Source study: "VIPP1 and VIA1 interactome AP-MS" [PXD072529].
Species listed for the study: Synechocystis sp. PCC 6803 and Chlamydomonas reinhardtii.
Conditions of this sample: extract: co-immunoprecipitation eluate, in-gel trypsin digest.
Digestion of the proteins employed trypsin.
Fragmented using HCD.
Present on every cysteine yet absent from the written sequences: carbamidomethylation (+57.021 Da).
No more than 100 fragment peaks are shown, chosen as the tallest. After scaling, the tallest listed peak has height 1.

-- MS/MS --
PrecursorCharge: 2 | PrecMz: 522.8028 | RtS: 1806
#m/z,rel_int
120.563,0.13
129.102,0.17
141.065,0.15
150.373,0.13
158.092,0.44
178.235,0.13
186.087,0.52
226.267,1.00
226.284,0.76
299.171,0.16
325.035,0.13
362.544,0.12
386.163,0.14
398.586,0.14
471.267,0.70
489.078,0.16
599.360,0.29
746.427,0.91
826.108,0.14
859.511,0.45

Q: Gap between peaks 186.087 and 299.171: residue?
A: Observed 113.084, residue mass 113.084, matched to leucine or isoleucine (L/I).

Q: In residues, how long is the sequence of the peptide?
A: Residues: 9.

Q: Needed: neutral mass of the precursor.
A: A neutral mass of 1043.591 Da follows from (m/z − 1.00728) × 2.

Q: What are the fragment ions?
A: [(471.267, "y4"), (599.360, "y5 +K"), (746.427, "y6 +F"), (859.511, "y7 +L"), (186.087, "b2 +NA"), (299.171, "b3 +L"), (158.092, "a2")]

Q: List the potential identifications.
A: NALFKPQAR, high